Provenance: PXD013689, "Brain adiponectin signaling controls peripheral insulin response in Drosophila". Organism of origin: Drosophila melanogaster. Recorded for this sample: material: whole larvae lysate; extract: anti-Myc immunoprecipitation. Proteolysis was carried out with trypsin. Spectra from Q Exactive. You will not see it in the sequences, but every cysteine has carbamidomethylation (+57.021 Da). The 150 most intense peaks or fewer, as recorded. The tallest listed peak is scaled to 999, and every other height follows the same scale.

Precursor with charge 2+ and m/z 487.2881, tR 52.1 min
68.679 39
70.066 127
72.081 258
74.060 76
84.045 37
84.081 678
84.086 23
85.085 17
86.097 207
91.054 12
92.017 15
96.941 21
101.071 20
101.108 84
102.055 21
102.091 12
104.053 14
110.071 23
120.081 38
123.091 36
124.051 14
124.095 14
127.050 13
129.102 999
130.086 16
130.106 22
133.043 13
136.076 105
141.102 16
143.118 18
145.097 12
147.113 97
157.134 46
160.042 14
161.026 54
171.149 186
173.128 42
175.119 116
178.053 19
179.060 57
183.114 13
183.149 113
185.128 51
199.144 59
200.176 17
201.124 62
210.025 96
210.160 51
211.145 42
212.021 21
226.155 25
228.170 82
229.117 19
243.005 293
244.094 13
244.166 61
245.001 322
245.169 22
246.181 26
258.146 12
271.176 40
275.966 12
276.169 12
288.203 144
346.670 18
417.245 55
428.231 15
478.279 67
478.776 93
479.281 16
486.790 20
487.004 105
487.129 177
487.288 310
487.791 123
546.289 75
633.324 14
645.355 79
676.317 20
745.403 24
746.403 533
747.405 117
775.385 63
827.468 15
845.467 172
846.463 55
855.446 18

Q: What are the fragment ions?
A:
mz,ion
175.119,y1 +R
288.203,y2 +L
417.245,y3 +E
546.289,y4 +E
645.355,y5 +V
746.403,y6 +T
845.467,y7 +V
228.170,b2 +KV
271.176,y2-17
827.468,y7-18
210.160,b2-18
211.145,b2-17
101.108,a1
200.176,a2
478.279,prec-18(2+)
478.776,prec-17(2+)
487.288,prec(2+)
72.081,Imm-V
74.060,Imm-T
84.045,Imm-E-18
84.081,Imm-K-17
86.097,Imm-L/I
102.055,Imm-E
85.085,Imm-K-17 iso1
479.281,prec-17(2+) iso1
487.791,prec(2+) iso1
747.405,y6 iso1

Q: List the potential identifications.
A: KVTVEELR
Chance of being right: 0.99

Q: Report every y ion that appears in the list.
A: y1, y2, y3, y4, y5, y6 and y7.

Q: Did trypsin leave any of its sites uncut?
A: n = 1; after K1.

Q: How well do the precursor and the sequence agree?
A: The calculated m/z equals 487.2875; accordingly, the error equals +1.3 ppm.

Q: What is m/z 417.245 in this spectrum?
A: Peak at m/z 417.245, assigned y3: the last 3 residues (ELR), charge 1+.